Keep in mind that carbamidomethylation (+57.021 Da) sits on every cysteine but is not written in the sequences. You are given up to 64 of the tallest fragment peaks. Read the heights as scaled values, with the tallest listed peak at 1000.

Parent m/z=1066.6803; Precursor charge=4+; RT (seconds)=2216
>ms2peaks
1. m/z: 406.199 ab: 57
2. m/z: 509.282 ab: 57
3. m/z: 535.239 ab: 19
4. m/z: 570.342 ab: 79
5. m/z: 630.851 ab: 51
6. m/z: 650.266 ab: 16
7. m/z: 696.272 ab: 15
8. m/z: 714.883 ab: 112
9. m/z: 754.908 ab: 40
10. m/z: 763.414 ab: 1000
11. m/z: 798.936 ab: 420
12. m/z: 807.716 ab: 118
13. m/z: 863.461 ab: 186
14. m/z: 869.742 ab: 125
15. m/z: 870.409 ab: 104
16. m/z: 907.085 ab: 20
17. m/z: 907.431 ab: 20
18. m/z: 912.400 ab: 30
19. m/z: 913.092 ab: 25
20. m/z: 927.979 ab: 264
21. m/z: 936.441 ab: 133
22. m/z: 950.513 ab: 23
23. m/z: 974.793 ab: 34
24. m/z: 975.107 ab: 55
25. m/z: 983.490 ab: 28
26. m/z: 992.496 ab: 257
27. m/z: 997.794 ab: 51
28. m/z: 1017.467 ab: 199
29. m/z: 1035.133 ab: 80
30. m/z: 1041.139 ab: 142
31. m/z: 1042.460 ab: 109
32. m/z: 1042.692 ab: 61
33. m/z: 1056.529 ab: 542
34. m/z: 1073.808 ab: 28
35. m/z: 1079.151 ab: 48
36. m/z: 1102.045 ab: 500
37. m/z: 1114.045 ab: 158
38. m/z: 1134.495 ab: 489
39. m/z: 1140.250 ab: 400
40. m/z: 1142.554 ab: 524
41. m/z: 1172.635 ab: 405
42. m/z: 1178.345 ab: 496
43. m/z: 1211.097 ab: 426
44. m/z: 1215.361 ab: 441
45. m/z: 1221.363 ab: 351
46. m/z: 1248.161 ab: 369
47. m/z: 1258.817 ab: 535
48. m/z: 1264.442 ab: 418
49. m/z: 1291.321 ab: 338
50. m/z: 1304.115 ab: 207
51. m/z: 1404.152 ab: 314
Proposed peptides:
1) YLEEDNS(+79.97)DES(+79.97)DAEGEHGDGAEEEAPPAGPRPGPEPAGLGR: good
Formula: C169H253N49O77P2
Monoisotopic mass: 4262.6863 Da
Error: +1.4 ppm
Explained intensity: 48%
Cleavages seen: 19 of 39
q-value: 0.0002
Protein match: Protein unc-93 homolog B1 (UNC93B1, Q9H1C4)
Location: 541-580
Taxon: Homo sapiens
Residues the ladder does not order: Y1-E3, N6-S10, A12-E13, G14-E15, G19-A20, P26-A27, G28-R30, P31-E34, P35-R40
What each peak is: b3 (406.199) | y16^3 (509.282) | b4 (535.239) | y6 (570.342) | y13^2 (630.851) | b5 (650.266) | y15^2 (714.883) | y16-NH3^2 (754.908) | y16^2 (763.414) | y17^2 (798.936) | y25^3 (807.716) | y18^2 (863.461) | y27^3 (869.742) | y19^2 (927.979) | y29^3 (936.441) | y10 (950.513) | y30^3 (974.793) | y20-H2O^2 (983.490) | y20^2 (992.496) | y22^2 (1056.529) | y23^2 (1114.045) | y24^2 (1142.554) | y25^2 (1211.097) | y27^2 (1304.115) | y29^2 (1404.152)

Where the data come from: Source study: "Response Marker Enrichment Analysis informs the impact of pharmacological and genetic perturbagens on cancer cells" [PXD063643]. Sample source (organism): Homo sapiens. This study builds and validates an enrichment method, Response Marker Enrichment Analysis, for inferring the effects of drugs on cancer cells from proteomics data. In this phosphoproteomics set, three acute myeloid leukaemia cell lines (P31/FUJ, MV4-11, HL-60) were treated with cytarabine for 2, 6 or 24 hours or left as controls, in triplicate, to build compound activity marker signatures. The digestion used trypsin. The instrument was Q Exactive.